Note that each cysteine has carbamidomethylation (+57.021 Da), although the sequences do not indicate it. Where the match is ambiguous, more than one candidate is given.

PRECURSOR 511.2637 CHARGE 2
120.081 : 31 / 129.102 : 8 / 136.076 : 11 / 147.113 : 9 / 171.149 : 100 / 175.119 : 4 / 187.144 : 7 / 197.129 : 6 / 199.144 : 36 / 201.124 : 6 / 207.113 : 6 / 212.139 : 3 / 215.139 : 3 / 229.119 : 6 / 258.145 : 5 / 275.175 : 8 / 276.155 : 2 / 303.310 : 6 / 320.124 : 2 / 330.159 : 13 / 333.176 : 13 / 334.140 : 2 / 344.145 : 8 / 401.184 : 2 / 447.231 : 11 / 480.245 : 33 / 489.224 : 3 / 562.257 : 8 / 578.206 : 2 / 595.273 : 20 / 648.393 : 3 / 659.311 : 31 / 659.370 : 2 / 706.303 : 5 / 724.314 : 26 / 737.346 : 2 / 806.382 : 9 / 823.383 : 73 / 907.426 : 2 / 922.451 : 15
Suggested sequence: VVVEDFGEK - 0.99
Chemical formula: C46H72N10O16 | Calculated monoisotopic mass: 1020.5128 Da | Error: +0.1 ppm | Order not shown by the fragments: none
Assignments: 120.081: immonium F; 129.102: y1-H2O; 147.113: y1; 171.149: a2; 199.144: b2; 201.124: internal VE-CO; 229.119: internal VE; 258.145: y2-H2O; 276.155: y2; 320.124: internal DFG; 333.176: y3; 334.140: internal FGE; 344.145: internal VED; 480.245: y4; 595.273: y5; 706.303: y6-H2O; 724.314: y6; 823.383: y7; 922.451: y8

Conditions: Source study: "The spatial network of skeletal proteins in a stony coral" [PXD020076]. Species of origin: Stylophora pistillata. Conditions of this sample: material: skeleton (cleaned skeletal powder); treatment: BS3 cross-linking; extract: EDTA-soluble skeletal organic matrix. Proteolytic enzyme: trypsin. Mass spectrometer: Q Exactive HF.